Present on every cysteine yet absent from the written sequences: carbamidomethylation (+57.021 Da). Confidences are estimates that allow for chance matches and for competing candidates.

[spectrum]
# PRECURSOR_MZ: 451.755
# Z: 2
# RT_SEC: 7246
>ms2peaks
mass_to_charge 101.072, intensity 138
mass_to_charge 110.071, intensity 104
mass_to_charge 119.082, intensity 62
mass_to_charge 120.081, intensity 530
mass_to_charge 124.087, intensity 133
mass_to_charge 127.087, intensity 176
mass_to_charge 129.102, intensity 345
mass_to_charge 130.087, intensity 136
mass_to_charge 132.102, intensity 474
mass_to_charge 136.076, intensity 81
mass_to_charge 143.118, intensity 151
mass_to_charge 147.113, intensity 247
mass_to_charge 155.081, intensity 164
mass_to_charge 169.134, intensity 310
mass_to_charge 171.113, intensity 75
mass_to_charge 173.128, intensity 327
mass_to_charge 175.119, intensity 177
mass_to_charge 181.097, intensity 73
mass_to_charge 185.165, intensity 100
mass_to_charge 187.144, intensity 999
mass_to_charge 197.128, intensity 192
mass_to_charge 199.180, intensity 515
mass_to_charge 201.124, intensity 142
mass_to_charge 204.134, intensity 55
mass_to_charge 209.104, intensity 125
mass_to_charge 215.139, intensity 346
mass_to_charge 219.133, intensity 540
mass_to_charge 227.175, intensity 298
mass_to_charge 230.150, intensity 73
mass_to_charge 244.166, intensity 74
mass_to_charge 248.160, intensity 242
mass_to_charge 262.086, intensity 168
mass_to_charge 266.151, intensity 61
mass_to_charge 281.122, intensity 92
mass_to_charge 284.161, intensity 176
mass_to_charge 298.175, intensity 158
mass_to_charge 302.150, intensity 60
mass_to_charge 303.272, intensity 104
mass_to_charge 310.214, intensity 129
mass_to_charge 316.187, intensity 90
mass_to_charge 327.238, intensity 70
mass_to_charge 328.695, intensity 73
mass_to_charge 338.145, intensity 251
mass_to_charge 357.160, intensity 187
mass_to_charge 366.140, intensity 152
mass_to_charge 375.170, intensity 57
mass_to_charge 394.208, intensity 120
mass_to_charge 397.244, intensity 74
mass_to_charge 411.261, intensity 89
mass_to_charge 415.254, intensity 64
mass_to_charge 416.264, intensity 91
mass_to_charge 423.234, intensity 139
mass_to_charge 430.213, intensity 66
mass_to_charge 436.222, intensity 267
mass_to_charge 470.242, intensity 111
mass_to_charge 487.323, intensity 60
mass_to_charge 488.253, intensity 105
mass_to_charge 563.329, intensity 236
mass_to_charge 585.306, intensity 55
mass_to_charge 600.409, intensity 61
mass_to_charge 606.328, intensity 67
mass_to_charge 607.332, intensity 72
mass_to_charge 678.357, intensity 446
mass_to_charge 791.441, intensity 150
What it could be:
  ILTCPVSI [0.99]
Modified residues: only the fixed ones | Bonds covered: 5 of 7 | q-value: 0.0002 | Source protein: Sodium/potassium/calcium exchanger 2 (SLC24A2, Q9UI40) | Position in protein: 654-661 | Neutral mass: 901.495 Da | Residues whose order the peaks leave open: T3-C4
Peak annotations:
y2	219.133
a2	199.180
y1	132.102
b2	227.175
int CPV	357.160
int PVS	284.161
y2-H2O	201.124
b3-H2O	310.214
b4-H2O	470.242
b4	488.253
y4-H2O	397.244
y4	415.254
int PVS-H2O	266.151
int LTC	375.170
b5	585.306

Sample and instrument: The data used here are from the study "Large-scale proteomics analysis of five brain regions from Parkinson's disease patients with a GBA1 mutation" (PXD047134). The material is from Homo sapiens. Conditions of this sample: material: brain tissue; clinical group: idiopathic Parkinson's disease. Peptides were generated by digestion with trypsin. The peptide ions were fragmented by HCD; the mass spectrometer was Q Exactive HF.